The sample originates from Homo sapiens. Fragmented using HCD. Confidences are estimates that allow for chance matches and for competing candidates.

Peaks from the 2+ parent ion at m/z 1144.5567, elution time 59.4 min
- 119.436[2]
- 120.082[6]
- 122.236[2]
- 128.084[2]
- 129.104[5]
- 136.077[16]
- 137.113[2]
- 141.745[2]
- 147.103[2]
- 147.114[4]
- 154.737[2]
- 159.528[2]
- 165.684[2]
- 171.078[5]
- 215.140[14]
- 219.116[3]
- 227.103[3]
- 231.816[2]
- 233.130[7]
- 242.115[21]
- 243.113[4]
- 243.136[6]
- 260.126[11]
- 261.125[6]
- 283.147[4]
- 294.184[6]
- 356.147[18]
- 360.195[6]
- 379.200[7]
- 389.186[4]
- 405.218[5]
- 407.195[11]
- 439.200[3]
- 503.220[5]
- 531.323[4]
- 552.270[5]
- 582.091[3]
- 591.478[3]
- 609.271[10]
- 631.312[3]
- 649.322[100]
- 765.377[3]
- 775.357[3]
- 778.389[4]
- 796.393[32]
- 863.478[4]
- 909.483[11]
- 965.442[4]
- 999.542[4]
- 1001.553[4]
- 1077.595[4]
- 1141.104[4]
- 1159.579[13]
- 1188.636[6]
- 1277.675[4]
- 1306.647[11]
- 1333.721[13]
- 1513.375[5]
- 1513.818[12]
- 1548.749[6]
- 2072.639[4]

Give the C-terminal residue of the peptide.
Lysine (K).

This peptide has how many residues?
19 residues.

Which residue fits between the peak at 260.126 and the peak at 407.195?
With a residue mass of 147.068, phenylalanine (F) matches the gap of 147.069.

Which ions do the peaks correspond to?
[(120.08, "Imm-F"), (129.10, "y1-H2O+"), (136.08, "Imm-Y"), (147.11, "y1+"), (171.08, "b2-H2O+"), (219.12, "int AF"), (227.10, "int PE"), (242.12, "b3-H2O+"), (260.13, "b3+"), (294.18, "y2+"), (356.15, "int PEE"), (379.20, "a4+"), (389.19, "b4-H2O+"), (405.22, "y3-H2O+"), (407.20, "b4+"), (439.20, "int AFYG"), (503.22, "int FPEE"), (552.27, "y4+"), (609.27, "b6-H2O+"), (631.31, "y5-H2O+"), (649.32, "y5+"), (778.39, "y6-H2O+"), (796.39, "y6+"), (909.48, "y7+"), (965.44, "b9-NH3+"), (1159.58, "y9+"), (1306.65, "y10+"), (1548.75, "y12+")]

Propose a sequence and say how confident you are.
STAFYGINQFSYLFPEEFK
Match confidence: 0.99
Competing matches: nothing close

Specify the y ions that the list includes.
y1, y2, y4, y5, y6, y7, y9, y10 and y12.

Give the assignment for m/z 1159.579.
The peak at m/z 1159.579 is y9+: the last 9 residues (SYLFPEEFK), charge 1+.